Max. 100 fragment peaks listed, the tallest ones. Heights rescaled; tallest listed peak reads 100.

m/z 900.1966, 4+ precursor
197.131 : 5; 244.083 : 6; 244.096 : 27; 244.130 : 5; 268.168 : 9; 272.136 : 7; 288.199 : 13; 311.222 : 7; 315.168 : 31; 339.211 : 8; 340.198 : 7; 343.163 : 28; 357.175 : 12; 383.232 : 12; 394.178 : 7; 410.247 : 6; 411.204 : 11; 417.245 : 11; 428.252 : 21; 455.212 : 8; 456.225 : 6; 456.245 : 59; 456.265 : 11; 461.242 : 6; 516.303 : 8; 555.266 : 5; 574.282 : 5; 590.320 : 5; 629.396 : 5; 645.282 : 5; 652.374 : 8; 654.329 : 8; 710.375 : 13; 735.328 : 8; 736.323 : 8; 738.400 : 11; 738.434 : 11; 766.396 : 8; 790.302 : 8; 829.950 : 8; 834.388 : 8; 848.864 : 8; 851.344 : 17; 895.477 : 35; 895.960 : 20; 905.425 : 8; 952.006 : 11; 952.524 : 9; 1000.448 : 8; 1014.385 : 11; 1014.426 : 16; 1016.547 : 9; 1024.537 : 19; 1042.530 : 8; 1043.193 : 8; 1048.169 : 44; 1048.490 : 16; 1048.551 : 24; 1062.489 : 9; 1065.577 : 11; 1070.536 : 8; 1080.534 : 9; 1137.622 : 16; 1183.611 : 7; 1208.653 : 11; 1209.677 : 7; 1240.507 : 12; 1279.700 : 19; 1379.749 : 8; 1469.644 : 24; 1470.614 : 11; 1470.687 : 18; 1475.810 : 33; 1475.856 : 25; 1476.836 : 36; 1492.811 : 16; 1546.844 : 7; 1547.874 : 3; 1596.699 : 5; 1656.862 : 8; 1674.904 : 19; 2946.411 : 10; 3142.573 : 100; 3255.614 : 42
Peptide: AGDVLPVGEHTDDYPELDQAPVAAIEEHLVELR, almost certain
Modified residues: none | Intensity explained: 64% | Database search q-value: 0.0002 | Neutral mass: 3596.757 Da
Ions assigned:
- 3142.573: y28
- 456.245: b5
- 1048.169: y28³⁺
- 3255.614: y29
- 1476.836: y13+i
- 895.477: y7
- 1475.810: y13
- 315.168: a4
- 343.163: b4
- 244.096: b3
- 1469.644: b14
- 428.252: a5
- 895.960: precursor-NH3⁴⁺
- 1279.700: y11
- 1024.537: y8
- 1674.904: y15
- 1048.490: y28³⁺+i
- 1137.622: y9
- 710.375: y19³⁺
- 288.199: y2
- 357.175: internal-LDQ
- 1208.653: y10
- 417.245: y3
- 738.400: y13²⁺
- 952.006: y17²⁺
- 2946.411: y26
- 268.168: internal-APV
- 1016.547: y18²⁺
- 952.524: y17²⁺+i
- 516.303: y4
- 455.212: internal-PELD
- 652.374: b7
- 735.328: b14²⁺
- 1656.862: y15-H2O
- 1546.844: y14
- 629.396: y5
- 197.131: internal-PV

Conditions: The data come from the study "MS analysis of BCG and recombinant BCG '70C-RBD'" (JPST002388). The proteins were cleaved with trypsin. Recorded on TripleTOF 5600.